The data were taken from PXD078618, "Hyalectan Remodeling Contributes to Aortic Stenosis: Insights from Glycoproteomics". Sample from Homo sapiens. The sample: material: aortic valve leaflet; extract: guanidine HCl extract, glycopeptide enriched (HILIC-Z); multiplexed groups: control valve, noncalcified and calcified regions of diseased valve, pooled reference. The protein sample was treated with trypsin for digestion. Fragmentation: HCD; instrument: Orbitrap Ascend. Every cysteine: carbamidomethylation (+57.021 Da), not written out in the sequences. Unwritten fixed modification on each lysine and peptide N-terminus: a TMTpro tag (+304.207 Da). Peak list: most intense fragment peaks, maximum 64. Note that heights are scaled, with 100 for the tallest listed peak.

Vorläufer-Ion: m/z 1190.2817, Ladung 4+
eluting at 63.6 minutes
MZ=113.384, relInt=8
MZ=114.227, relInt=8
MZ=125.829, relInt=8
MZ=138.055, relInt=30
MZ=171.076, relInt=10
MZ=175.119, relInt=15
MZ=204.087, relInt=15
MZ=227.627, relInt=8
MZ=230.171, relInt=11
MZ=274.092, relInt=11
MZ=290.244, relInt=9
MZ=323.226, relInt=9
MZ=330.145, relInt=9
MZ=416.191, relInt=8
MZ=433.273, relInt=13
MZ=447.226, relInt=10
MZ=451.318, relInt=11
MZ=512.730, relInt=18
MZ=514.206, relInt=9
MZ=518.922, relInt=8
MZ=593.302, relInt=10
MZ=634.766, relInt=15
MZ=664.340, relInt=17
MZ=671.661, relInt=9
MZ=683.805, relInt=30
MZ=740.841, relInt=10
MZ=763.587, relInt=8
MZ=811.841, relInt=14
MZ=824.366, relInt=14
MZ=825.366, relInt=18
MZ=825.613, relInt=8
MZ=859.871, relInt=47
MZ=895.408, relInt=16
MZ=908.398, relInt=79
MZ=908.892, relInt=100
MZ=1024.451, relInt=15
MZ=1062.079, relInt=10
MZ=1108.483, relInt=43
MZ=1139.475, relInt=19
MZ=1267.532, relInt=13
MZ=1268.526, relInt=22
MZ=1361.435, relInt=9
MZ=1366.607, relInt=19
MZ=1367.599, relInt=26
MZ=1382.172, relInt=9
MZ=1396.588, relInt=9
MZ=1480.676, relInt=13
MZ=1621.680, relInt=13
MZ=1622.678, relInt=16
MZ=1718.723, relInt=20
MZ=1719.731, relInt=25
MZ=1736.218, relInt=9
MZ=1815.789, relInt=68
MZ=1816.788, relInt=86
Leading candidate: QCACAEDQVLDADGVTCLANPSYVPPPQCQPGEFACANSR via the M+1 peak
How sure: 0.40
Other possibilities: QCACAEDQ[Deamidated]VLDADGVTCLANPSYVPPPQCQPGEFACANSR [0.35]; QCACAEDQVLDADGVTCLAN[Deamidated]PSYVPPPQCQPGEFACANSR [0.05]
Labelled peaks under the best match:
m/z 175.119: y1+
m/z 447.226: y4+
m/z 825.366: y7+
m/z 1108.483: y10+
m/z 1621.680: y14+
m/z 1718.723: y15+
m/z 859.871: y15++
m/z 1815.789: y16+
m/z 908.398: y16++
m/z 433.273: b1+
m/z 593.302: b2+
m/z 664.340: b3+
m/z 824.366: b4+
m/z 895.408: b5+
m/z 1024.451: b6+
m/z 1139.475: b7+
m/z 1267.532: b8+
m/z 1366.607: b9+
m/z 514.206: internal PQCQ
m/z 908.892: y16++ 13C
m/z 1268.526: b8+ 13C
m/z 1367.599: b9+ 13C
m/z 1622.678: y14+ 13C
m/z 1719.731: y15+ 13C
m/z 1816.788: y16+ 13C